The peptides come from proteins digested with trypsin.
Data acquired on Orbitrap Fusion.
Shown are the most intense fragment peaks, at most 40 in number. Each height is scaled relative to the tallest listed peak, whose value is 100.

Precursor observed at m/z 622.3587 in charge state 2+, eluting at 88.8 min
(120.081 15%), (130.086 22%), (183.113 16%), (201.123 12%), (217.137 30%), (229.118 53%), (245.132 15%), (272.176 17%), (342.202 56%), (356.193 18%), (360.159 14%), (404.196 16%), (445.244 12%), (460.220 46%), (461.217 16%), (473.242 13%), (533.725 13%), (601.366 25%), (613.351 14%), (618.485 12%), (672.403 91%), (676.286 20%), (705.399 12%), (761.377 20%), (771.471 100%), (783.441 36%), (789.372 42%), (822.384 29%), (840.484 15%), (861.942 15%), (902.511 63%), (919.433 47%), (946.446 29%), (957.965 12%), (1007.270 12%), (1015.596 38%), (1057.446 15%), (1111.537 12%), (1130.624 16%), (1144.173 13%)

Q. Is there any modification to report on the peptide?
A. None to report.

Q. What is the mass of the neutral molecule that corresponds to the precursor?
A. 1242.703 Da, from (m/z − 1.00728) × 2.

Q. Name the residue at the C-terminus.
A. K (lysine).

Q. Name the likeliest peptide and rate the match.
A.
- LDIMVANAGIVK: high

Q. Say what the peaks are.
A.
y6	601.366
y7	672.403
y8	771.471
y9	902.511
y10	1015.596
y11	1130.624
b2	229.118
b3	342.202
b4	473.242
y1-NH3	130.086
a2	201.123
a4	445.244
p-H2O++	613.351
internal-IM-CO	217.137
internal-IM	245.132
internal-VANA	356.193
internal-DIM	360.159

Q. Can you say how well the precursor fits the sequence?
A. Error in ppm: +1.8 (calculated m/z 622.3576).